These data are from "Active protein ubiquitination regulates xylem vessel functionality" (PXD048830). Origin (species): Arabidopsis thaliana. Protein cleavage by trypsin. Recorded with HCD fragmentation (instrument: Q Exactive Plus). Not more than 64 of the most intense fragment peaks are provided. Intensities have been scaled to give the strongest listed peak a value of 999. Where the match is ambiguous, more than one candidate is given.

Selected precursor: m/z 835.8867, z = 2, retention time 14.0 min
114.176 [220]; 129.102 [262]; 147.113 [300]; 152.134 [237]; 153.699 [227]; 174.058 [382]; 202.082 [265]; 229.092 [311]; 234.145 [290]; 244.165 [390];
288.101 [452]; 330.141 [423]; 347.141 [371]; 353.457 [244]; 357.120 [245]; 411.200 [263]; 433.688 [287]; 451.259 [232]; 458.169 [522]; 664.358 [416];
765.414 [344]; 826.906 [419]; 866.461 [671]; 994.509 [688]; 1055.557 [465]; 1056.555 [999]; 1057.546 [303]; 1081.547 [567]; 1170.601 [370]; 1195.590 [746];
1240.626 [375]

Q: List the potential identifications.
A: [Acetyl]-MNSTNSGATTSTK[GG]SK, probability 0.99

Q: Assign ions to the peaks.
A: 1195.59: y11 | 994.51: y9 | 866.46: y7 | 1081.55: y10 | 458.17: b4-H2O | 288.10: b2 | 330.14: internal NSGA | 664.36: y5 | 174.06: b1 | 347.14: a3 | 765.41: y6 | 147.11: y1 | 234.15: y2 | 202.08: internal NS | 129.10: y1-H2O | 357.12: b3-H2O

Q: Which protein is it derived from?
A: (thale cress) hypothetical protein (AT9943_LOCUS8653, A0A7G2EFW8), residues 492 to 506; number of other genes with the same peptide: 2.

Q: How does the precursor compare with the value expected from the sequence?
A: Expected m/z 835.8861; deviation +0.7 ppm.

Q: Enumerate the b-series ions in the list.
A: b1 and b2.